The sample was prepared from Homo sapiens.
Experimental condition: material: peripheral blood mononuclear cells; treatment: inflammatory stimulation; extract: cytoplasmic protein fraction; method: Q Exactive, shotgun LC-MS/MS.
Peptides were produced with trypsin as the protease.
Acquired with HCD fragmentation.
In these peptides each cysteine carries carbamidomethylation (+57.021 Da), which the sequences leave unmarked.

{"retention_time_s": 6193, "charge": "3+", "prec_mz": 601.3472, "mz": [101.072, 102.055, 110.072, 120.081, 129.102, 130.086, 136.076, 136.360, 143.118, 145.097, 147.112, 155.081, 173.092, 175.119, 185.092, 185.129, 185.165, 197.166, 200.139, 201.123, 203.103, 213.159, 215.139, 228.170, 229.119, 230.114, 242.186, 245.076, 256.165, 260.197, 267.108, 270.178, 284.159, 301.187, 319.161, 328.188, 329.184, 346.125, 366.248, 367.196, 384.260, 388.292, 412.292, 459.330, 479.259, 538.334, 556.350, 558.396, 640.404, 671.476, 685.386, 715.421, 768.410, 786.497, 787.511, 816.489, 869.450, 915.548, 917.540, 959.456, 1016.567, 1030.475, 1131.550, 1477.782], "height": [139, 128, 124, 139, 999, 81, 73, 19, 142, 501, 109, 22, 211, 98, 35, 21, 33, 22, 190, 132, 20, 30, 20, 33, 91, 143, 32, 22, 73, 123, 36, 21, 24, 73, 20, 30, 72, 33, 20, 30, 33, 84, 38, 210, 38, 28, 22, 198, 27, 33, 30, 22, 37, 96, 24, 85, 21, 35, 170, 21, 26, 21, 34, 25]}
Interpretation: TAGVKVETTEDLVAKLK, firm, 99%
Modified residues: none
Chemical formula: C79H140N20O27
Mass error: +0.1 ppm
Share of listed intensity explained: 62%
From protein: Electron transfer flavoprotein subunit beta (ETFB, P38117)
Residues: 234-250
Taxon: Homo sapiens
Order not fixed by the main ion series: T1-A2, K5-V6
Fragment ions:
102.06,Imm-E
129.10,y(1)-H2O
130.09,y(1)-NH3
145.10,a(2)
147.11,y(1)
155.08,b(2)-H2O
173.09,b(2)
230.11,b(3)
242.19,y(2)-H2O
260.20,y(2)
301.19,a(4)
328.19,int. DLV
329.18,b(4)
346.13,int. TED
384.26,int. GVKV
388.29,y(3)
412.29,int. LVAK
459.33,y(4)
538.33,b(6)-H2O
556.35,b(6)
558.40,y(5)
671.48,y(6)
685.39,b(7)
786.50,y(7)
915.55,y(8)
1131.55,b(11)